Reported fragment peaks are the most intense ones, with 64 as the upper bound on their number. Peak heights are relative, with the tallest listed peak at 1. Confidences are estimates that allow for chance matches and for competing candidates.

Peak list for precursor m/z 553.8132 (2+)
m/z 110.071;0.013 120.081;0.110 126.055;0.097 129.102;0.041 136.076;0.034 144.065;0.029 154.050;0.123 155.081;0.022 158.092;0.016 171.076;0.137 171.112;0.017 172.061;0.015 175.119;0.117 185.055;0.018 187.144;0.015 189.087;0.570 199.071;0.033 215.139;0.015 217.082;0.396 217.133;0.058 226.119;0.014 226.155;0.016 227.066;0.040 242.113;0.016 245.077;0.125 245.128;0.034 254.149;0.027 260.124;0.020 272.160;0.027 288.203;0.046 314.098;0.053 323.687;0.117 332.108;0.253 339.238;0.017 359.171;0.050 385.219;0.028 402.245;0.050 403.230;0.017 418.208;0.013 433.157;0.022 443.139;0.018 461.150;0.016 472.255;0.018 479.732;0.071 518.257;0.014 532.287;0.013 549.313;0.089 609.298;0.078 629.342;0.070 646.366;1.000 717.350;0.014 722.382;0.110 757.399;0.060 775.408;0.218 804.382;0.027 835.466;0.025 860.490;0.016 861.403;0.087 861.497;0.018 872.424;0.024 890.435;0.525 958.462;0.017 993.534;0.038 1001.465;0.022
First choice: IGTIISSPYR (confidence 0.85)
PTMs: none; Formula: C50H83N13O15; Monoisotopic mass: 1105.6132 Da; Explained intensity: 9%; Bond coverage: 6 of 9; Measured neutral mass: 1105.612 Da; Peptide ends: one end was not made by the enzyme; Order taken from the database: S6-Y9
Annotated peaks: 136.08 -> immonium Y; 158.09 -> y1-NH3+; 171.11 -> b2+; 175.12 -> y1+; 254.15 -> b3-H2O+; 272.16 -> b3+; 418.21 -> y3-NH3+; 609.30 -> y5+; 722.38 -> y6+; 835.47 -> y7+; 993.53 -> y9+

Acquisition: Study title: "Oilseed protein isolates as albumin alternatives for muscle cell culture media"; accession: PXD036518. Sample details: organism: Glycine max; material: soybean protein isolate; extract: alkaline extraction, acid precipitation, soluble at pH 7.2, ultrafiltration 3 kDa. Cleaved with trypsin. The fragmentation method was HCD, and the measurements were made on Orbitrap Exploris 480.